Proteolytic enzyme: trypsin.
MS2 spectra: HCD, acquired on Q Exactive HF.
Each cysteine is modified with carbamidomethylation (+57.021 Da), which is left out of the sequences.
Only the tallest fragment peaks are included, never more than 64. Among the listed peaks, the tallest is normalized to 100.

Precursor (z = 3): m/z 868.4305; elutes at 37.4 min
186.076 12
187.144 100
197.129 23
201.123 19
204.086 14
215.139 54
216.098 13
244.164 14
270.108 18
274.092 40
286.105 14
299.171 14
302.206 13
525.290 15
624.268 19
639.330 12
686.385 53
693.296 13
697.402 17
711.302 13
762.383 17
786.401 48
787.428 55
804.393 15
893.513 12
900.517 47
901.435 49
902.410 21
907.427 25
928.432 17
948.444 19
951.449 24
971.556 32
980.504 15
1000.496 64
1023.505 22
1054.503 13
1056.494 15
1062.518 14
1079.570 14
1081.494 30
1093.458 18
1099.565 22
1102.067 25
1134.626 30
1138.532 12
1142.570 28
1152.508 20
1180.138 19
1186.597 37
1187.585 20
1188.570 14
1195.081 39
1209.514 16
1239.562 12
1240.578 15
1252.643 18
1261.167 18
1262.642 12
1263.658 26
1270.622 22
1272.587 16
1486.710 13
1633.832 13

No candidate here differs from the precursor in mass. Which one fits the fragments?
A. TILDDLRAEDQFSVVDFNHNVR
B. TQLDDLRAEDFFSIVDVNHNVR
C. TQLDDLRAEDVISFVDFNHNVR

A: TILDDLRAEDQFSVVDFNHNVR.

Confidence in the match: 0.99
Matched peaks:
a2+: 187.144
b2-H2O+: 197.129
b2+: 215.139
y4+: 525.290
y5+: 639.330
y6+: 786.401
y7+: 901.435
y8+: 1000.496
y17++: 1023.505
y9+: 1099.565
y19++: 1138.532
b10+: 1142.570
y10+: 1186.597
y20++: 1195.081
b11+: 1270.622
b13-H2O+: 1486.710